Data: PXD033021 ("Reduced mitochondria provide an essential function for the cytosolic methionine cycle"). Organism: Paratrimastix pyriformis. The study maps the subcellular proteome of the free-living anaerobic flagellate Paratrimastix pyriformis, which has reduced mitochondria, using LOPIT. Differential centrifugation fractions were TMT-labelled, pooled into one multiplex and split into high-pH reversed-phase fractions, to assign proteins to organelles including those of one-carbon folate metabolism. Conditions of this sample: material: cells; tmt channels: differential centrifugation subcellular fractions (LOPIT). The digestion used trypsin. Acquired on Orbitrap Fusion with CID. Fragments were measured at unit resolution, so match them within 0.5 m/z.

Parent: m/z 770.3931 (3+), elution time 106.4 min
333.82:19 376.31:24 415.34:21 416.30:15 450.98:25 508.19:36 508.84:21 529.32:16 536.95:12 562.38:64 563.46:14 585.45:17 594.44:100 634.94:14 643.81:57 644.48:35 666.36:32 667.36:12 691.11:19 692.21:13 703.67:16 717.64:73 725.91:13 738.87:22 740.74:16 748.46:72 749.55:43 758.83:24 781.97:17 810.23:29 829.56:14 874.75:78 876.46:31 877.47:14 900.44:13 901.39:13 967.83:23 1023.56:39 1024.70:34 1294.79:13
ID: [TMT6plex]-GELHYAN[Deamidated]GDVFQGEWK[TMT6plex]
Probability correct: 95%
Precursor mass error: +1.9 ppm; Cleavages seen: 13 of 15; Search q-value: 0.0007; From protein: Phosphatidylinositol-4-phosphate 5-kinase (PAPYR_9954, A0ABQ8U762); Location: 257-272; Taxon: Paratrimastix pyriformis; Observed mass: 2308.157 Da; Residues the ladder does not order: G1-L3
Labelled peaks:
- b4++, 333.82
- y1, 376.31
- b5++, 415.34
- b6++, 450.98
- b7++, 508.19
- b3, 529.32
- b8++, 536.95
- y2, 562.38
- y2 13C, 563.46
- b9-H2O++, 585.45
- b9++, 594.44
- b10-H2O++, 634.94
- b10++, 643.81
- b4, 666.36
- b4 13C, 667.36
- b11++, 717.64
- y11++, 740.74
- y4, 748.46
- y4 13C, 749.55
- b13++, 810.23
- b5, 829.56
- b14++, 874.75
- y5, 876.46
- y5 13C, 877.47
- b6, 900.44
- b15++, 967.83
- y6, 1023.56
- y9, 1294.79